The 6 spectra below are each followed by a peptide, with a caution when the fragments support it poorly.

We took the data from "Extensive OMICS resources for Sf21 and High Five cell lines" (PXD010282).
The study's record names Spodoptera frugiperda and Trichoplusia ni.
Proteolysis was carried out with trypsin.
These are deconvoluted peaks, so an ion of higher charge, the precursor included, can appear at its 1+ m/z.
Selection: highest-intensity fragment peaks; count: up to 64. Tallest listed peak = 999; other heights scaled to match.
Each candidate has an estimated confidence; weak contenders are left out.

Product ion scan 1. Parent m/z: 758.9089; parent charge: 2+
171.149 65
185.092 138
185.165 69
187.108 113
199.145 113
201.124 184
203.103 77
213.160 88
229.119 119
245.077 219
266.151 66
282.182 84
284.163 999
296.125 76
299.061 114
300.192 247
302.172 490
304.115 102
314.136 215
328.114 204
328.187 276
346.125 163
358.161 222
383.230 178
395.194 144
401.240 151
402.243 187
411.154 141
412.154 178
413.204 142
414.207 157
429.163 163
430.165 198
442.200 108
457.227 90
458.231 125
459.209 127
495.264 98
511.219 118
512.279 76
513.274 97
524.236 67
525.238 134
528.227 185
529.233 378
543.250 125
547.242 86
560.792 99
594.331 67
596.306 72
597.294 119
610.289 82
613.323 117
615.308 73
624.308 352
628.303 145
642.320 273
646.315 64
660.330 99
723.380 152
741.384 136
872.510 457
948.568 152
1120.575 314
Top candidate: unknown

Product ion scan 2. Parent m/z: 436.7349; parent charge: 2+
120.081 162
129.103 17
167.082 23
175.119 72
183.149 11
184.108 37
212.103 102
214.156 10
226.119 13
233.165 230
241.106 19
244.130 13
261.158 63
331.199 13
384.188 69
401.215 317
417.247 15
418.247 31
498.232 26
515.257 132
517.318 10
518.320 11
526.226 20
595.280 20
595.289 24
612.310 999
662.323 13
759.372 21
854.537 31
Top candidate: LFPNPER
Reliability: 90%
Other candidates: n/a
Peak assignments:
  612.310 y5
  401.215 y3
  233.165 a2
  120.081 imm. F
  515.257 y4
  212.103 int PN
  175.119 y1
  384.188 y3-NH3
  261.158 b2
  184.108 int PN-CO
  498.232 y4-NH3
  759.372 y6
  595.280 y5-NH3

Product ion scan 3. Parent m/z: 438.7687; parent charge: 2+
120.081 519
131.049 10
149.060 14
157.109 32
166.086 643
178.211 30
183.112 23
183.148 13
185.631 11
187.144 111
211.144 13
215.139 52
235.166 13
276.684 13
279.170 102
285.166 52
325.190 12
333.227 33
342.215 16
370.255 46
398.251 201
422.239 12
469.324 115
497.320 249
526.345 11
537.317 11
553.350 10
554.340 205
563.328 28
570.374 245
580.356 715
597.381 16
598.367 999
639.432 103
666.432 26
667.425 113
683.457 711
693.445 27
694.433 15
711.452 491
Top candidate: unassigned

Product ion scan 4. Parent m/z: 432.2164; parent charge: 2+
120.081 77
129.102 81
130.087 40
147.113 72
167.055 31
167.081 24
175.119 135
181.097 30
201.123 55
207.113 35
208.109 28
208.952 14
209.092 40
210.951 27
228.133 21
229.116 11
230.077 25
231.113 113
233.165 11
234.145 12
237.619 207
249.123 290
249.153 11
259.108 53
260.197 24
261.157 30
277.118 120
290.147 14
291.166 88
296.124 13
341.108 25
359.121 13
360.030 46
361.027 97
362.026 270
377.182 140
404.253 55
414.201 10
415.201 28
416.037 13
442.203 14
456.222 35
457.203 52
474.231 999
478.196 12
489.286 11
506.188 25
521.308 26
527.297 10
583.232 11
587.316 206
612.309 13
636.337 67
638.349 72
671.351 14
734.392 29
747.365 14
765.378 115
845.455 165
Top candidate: EFLPSDR
Reliability: 98%
Other candidates: n/a
Peak assignments:
  474.231 y4
  249.123 a2
  237.619 y4++
  587.316 y5
  377.182 y3
  175.119 y1
  277.118 b2
  120.081 imm. F
  259.108 b2-H2O
  457.203 y4-NH3
  456.222 y4-H2O
  290.147 y2

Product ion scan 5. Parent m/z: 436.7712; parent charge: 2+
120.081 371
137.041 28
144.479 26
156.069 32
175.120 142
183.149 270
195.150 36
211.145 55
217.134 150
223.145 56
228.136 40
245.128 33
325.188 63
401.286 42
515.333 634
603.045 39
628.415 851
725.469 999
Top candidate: FPLNILR
Reliability: 85%
Other candidates: FPINILR - 5%
These differ only by I and L, which have the same mass.
Peak assignments for the leading candidate:
  725.469 y6
  628.415 y5
  515.333 y4
  120.081 imm. F
  183.149 int PL-CO
  217.134 a2
  175.120 y1
  325.188 int PLN
  211.145 int PL
  401.286 y3
  228.136 int LN
  245.128 b2

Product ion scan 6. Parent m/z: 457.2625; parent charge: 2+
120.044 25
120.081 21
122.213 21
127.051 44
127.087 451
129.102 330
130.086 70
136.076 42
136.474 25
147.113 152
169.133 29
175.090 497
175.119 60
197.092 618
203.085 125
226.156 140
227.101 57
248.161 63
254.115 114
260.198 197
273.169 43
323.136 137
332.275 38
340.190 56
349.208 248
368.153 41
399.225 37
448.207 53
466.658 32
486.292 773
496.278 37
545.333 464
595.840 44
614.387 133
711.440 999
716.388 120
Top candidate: AMPKPELK
Reliability: 85%
Other candidates: n/a
Peak assignments:
  711.440 y6
  486.292 y4
  175.090 a2
  129.102 y1-H2O
  260.198 y2
  147.113 y1
  226.156 int PK
  614.387 y5
  203.085 b2
  130.086 y1-NH3
  227.101 int PE